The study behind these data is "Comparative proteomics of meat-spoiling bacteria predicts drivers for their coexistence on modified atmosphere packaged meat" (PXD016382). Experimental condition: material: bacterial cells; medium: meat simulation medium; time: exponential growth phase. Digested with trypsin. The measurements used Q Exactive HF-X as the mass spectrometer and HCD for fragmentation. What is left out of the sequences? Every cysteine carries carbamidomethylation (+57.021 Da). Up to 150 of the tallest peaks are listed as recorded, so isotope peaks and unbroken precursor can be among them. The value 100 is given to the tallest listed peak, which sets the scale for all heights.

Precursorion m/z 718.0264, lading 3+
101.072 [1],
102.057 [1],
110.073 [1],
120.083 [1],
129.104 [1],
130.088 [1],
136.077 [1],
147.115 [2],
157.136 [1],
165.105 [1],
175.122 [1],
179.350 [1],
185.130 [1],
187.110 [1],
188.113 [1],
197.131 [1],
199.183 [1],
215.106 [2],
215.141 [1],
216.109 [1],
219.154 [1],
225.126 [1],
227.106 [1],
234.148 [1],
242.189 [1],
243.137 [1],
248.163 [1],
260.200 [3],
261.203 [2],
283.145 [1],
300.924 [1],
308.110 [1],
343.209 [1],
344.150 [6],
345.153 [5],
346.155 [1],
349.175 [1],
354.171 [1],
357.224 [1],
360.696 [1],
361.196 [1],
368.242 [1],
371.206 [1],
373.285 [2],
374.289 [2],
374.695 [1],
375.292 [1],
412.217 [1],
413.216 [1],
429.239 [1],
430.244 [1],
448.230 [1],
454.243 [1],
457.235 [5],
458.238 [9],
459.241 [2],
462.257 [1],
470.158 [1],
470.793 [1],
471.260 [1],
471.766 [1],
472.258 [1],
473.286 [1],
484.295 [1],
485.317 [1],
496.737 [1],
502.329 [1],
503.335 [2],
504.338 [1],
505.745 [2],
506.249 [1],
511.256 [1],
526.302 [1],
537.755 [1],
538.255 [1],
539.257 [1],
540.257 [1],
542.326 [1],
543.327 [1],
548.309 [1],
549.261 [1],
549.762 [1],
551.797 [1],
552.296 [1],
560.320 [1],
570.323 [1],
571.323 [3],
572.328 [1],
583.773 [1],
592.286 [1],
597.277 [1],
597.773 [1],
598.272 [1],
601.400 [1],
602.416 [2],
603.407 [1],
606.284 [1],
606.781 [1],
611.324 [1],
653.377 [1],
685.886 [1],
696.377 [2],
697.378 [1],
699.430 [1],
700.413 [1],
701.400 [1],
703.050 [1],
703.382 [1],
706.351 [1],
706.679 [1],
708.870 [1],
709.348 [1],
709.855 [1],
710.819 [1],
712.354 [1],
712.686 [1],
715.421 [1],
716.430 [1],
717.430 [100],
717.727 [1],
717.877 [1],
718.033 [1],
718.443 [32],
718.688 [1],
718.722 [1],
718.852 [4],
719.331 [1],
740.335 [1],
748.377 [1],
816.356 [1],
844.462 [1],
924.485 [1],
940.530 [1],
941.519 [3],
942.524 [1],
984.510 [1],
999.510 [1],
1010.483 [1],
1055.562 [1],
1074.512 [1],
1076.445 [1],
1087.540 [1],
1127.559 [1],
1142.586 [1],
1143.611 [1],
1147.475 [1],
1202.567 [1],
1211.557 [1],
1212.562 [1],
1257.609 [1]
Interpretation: RPIEDHFDSNPELEANLR
Probability: 99%
Also possible: none
Formula: C92H142N28O32
Theoretical neutral mass: 2151.0345 Da
Precursor mass error: +10.6 ppm
Bonds covered: 10 of 17
Species: Carnobacterium maltaromaticum
Order taken from the database: R1-D5, L13-E14, A15-L17
Labelled peaks:
175.122,y(1)
473.286,y(4)
715.421,y(6)
844.462,y(7)
941.519,y(8)
471.260,y(8)(2+)
1055.562,y(9)
1142.586,y(10)
1257.609,y(11)
611.324,b(5)
748.377,b(6)
374.695,b(6)(2+)
448.230,b(7)(2+)
1010.483,b(8)
505.745,b(8)(2+)
549.261,b(9)(2+)
1211.557,b(10)
606.284,b(10)(2+)
924.485,y(8)-NH3
462.257,y(8)-H2O(2+)
496.737,b(8)-H2O(2+)
540.257,b(9)-H2O(2+)
597.277,b(10)-H2O(2+)
710.819,b(12)-NH3(2+)
712.354,p-NH3(3+)
102.057,immonium E
110.073,immonium H
120.083,immonium F
471.766,y(8)(2+) 13C
506.249,b(8)(2+) 13C
549.762,b(9)(2+) 13C
597.773,b(10)-H2O(2+) 13C
598.272,b(10)-H2O(2+) 13C2
606.781,b(10)(2+) 13C
712.686,p-NH3(3+) 13C
716.430,y(6) 13C
942.524,y(8) 13C
1212.562,b(10) 13C